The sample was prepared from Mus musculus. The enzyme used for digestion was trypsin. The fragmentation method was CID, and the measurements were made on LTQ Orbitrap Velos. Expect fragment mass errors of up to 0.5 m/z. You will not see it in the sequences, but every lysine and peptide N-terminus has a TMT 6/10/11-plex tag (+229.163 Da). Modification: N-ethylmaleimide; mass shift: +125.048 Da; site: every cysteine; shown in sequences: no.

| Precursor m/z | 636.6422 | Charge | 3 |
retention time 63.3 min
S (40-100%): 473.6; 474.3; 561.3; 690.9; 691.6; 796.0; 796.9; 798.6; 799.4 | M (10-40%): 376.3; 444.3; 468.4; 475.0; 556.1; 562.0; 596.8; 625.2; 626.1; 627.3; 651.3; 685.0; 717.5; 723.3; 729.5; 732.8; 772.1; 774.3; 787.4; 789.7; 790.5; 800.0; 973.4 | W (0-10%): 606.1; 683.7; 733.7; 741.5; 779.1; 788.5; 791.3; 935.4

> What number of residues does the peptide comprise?
Its length is 13 residues.

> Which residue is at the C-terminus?
Arginine, symbol R.

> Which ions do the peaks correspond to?
b2 = 444.3 | y6(2+) = 468.4 | b8(2+) = 556.1 | y8(2+) = 561.3 | y4 = 651.3 | y11(2+) = 732.8 | b5 = 787.4 | b5 iso1 = 788.5 | y12(2+) = 789.7 | y6 = 935.4 | b7 = 973.4

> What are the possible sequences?
TIPMDGEHFCFTR
Estimated probability: 0.99

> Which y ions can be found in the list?
y4, y6, y8, y11 and y12.

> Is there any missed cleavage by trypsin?
Count: 0.